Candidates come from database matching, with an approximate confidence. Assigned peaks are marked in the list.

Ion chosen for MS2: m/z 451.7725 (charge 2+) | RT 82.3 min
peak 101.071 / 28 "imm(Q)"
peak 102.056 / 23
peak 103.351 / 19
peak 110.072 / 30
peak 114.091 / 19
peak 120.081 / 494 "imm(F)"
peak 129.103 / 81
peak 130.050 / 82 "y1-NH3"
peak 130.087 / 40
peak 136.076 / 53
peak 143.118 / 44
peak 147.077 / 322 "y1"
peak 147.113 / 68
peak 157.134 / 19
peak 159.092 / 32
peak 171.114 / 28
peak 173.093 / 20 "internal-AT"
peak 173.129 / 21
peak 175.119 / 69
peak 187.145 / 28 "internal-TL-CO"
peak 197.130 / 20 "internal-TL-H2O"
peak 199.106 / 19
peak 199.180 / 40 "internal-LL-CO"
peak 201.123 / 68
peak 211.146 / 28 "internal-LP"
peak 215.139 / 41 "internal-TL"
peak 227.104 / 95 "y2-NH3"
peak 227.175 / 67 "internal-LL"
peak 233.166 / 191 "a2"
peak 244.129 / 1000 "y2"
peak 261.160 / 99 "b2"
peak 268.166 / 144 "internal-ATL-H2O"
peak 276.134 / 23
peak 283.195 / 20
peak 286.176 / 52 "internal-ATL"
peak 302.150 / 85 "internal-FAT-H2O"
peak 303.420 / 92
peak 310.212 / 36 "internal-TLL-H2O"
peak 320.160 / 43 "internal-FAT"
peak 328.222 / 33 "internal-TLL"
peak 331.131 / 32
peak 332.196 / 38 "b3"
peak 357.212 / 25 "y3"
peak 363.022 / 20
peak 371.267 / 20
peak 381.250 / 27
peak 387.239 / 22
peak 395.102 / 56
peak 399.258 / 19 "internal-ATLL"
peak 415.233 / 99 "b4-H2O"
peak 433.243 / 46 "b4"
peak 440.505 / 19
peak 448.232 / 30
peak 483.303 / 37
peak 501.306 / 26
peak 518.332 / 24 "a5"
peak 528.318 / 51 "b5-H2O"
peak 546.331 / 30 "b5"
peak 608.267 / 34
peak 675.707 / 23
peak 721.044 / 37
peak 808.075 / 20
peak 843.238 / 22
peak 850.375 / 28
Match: LFATLLPQ
P(correct): 0.99
Next best: none
Theoretical neutral mass: 901.5273 Da
Source protein: Galectin-3-binding protein (Lgals3bp, Q07797)
Position in protein: 246-253
Protein's organism: Mus musculus
Observed mass: 901.530 Da

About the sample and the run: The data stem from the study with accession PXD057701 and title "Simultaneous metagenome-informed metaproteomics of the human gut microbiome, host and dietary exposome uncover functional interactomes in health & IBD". The study's record names Homo sapiens and Mus musculus. Proteins were proteolysed with trypsin. Acquired with HCD fragmentation.